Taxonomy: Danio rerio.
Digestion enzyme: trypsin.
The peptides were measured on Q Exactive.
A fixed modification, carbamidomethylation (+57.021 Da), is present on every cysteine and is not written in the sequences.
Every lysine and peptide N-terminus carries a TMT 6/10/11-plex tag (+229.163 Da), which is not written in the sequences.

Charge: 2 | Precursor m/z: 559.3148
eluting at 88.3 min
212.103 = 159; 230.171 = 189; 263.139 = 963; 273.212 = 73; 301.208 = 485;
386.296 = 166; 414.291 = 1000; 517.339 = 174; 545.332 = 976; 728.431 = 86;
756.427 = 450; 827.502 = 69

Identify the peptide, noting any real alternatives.
1. ALMPNVPF [very strong, 99%]

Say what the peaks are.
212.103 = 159 [internal PN]; 230.171 = 189 [intact tag]; 263.139 = 963 [y2]; 273.212 = 73 [a1]; 301.208 = 485 [b1];
386.296 = 166 [a2]; 414.291 = 1000 [b2]; 517.339 = 174 [a3]; 545.332 = 976 [b3]; 728.431 = 86 [a5];
756.427 = 450 [b5]; 827.502 = 69 [?]